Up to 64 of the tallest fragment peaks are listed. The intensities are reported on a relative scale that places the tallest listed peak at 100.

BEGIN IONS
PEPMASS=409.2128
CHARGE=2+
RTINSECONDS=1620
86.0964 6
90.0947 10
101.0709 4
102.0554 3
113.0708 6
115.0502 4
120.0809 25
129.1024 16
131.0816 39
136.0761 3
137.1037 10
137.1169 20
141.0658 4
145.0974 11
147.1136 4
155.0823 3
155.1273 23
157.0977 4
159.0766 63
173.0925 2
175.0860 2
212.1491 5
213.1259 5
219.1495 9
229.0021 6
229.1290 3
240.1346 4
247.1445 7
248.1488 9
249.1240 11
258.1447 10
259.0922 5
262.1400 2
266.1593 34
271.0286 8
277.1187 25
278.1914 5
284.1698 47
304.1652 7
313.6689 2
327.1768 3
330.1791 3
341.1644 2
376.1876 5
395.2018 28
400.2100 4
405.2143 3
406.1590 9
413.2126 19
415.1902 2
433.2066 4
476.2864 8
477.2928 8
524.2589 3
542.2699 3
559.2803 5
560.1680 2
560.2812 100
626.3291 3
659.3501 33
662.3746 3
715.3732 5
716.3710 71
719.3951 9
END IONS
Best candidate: TGVFEEK[Label:13C(6)15N(2)] - confident, 99%
Error: +0.2 ppm; Backbone bonds with an ion: 6 of 6; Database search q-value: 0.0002; Protein match: Calmegin (CLGN, O14967); Location: 202-208; Protein's organism: Homo sapiens; Order not shown by the fragments: none
Labelled peaks:
mz,ion
102.0554,E immonium
120.0809,F immonium
129.1024,int(GV-CO)
131.0816,a2
137.1169,y1-H2O
141.0658,b2-H2O
155.1273,y1
157.0977,int(GV)
159.0766,b2
219.1495,int(VF-CO)
240.1346,b3-H2O
247.1445,int(VF)
249.1240,int(FE-CO)
258.1447,b3
259.0922,int(EE)
266.1593,y2-H2O
277.1187,int(FE)
284.1698,y2
304.1652,int(GVF)
330.1791,y5 2+
376.1876,int(VFE)
395.2018,y3-H2O
400.2100,precursor-H2O 2+
405.2143,b4
406.1590,int(FEE)
413.2126,y3
433.2066,int(GVFE)
542.2699,y4-H2O
560.2812,y4
659.3501,y5
716.3710,y6

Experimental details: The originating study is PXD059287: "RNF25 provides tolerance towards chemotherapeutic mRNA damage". Species of origin: Homo sapiens. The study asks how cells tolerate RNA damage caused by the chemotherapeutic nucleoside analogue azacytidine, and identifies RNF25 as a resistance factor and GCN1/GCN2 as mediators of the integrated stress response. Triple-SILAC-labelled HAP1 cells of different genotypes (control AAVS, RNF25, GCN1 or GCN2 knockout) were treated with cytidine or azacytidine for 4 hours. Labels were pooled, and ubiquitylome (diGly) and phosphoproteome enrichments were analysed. Sample details: strain: HAP1; material: cells; dose: 5 µM; time: 4 hours; extract: diGly (ubiquitin remnant) peptide enrichment. The digesting enzyme was trypsin. These are HCD spectra acquired on Q Exactive Plus.